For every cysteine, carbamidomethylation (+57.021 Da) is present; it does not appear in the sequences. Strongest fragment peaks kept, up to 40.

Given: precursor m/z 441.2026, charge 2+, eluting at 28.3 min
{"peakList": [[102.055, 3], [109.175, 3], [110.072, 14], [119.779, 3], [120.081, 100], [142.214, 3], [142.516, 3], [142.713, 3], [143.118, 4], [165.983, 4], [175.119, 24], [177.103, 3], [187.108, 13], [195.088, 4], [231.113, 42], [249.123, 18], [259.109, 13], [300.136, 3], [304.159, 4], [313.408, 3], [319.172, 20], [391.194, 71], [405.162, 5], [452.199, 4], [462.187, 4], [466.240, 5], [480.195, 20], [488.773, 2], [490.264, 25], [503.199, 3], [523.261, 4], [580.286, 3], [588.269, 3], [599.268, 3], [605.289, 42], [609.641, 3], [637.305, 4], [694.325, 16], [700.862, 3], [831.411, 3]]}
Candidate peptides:
  EFDVSER (prob. 99%)
Calculated monoisotopic mass: 880.3927 Da
Share of listed intensity explained: 62%
Neutral mass: 880.391 Da
Stretches of unproven order: E1-F2
What each peak is:
102.055  a1
120.081  immonium F
175.119  y1
187.108  VS internal
249.123  a2
259.109  b2-H2O
304.159  y2
391.194  y3
490.264  y4
588.269  y5-NH3
605.289  y5

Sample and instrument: Taxonomy: Bacillus amyloliquefaciens. Sample details: strain: Ba168 (CGMCC 6462); material: culture supernatant proteins; medium: inorganic nitrogen medium (glucose, ammonium sulfate); time: 72 h; extract: ammonium sulfate precipitate, tryptic digest. The enzyme used for digestion was trypsin. Source instrument: Q Exactive.